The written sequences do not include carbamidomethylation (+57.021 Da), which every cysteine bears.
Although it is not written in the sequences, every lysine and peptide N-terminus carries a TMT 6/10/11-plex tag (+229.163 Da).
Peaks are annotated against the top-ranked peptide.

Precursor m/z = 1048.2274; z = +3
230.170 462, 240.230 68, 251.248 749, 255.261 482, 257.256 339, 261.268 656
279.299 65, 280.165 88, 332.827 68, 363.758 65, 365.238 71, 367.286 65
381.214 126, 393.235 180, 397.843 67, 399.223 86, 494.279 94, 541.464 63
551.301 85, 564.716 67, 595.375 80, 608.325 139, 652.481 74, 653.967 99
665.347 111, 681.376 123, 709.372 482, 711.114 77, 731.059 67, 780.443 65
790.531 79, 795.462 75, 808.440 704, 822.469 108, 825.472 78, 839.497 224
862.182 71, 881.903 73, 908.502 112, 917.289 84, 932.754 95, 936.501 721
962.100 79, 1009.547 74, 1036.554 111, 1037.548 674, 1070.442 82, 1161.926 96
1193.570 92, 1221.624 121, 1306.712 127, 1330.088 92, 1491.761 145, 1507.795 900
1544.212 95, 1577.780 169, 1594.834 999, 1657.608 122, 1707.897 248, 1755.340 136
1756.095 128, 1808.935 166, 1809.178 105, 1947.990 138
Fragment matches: 839.497 [y5] | 1507.795 [y11] | 1594.834 [y12 +S] | 1707.897 [y13 +I] | 1808.935 [y14 +T] | 393.235 [b1 +Y] | 494.279 [b2 +T] | 551.301 [b3 +G] | 608.325 [b4 +G] | 709.372 [b5 +T] | 808.440 [b6 +V] | 936.501 [b7 +Q] | 1037.548 [b8 +T] | 1221.624 [b10 +PS] | 822.469 [y5-NH3] | 1036.554 [y7-NH3] | 1577.780 [y12-NH3] | 365.238 [a1] | 681.376 [a5] | 780.443 [a6] | 908.502 [a7] | 1009.547 [a8] | 399.223 [int(TPSL)] | 230.170 [whole tag]
ID: YTGGTVQTPSLTISPVEEVDRGSYK (very strong)
Mods: only the fixed ones
Formula: C133[13C]8H226N32[15N]2O46
Precursor error: +0.1 ppm
Intensity explained: 57%
Cleavages seen: 14 of 24
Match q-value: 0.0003
Observed mass: 3141.660 Da
Order not fixed by the main ion series: P9-S10, P15-D20, R21-K25

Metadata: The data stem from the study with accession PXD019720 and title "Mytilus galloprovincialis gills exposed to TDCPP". Sample source (organism): Mytilus galloprovincialis. Sample conditions: run type: fraction series; material: gills; mixed conditions: control, solvent control (acetone) and TDCPP 10 µg/L at 7 and 28 days; extract: high pH reversed-phase peptide fraction; fraction: fraction 4. Cleaved with trypsin. Mass spectrometer used: LTQ Orbitrap Elite.